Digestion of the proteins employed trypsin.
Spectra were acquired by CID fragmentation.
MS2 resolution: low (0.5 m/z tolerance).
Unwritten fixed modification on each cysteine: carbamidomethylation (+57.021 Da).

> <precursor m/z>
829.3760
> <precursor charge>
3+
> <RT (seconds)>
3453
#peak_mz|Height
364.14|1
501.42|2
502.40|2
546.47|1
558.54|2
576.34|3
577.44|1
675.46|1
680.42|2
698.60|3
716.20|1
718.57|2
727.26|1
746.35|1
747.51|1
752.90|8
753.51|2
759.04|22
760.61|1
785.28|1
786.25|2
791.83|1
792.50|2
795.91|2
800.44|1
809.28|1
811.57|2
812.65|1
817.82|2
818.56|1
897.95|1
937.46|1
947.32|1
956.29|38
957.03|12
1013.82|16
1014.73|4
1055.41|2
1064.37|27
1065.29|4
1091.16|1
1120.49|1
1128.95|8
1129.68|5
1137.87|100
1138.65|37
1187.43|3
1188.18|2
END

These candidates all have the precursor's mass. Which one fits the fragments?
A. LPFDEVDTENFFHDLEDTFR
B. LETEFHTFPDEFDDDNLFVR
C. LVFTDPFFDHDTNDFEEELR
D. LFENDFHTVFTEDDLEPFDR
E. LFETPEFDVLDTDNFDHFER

The answer is LVFTDPFFDHDTNDFEEELR, option C. Matching the b and y ions to the spectrum gives 5 for A, 2 for B, 11 for C, 3 for D and 2 for E.

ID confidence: confident
Peaks accounted for: 576.34 b5, 577.44 b5 isotope, 759.04 y18^3+, 956.29 y15^2+, 1013.82 y16^2+, 1064.37 y17^2+ or b9-H2O, 1128.95 y18-NH3^2+ or y18-H2O^2+, 1137.87 y18^2+, 1187.43 y19^2+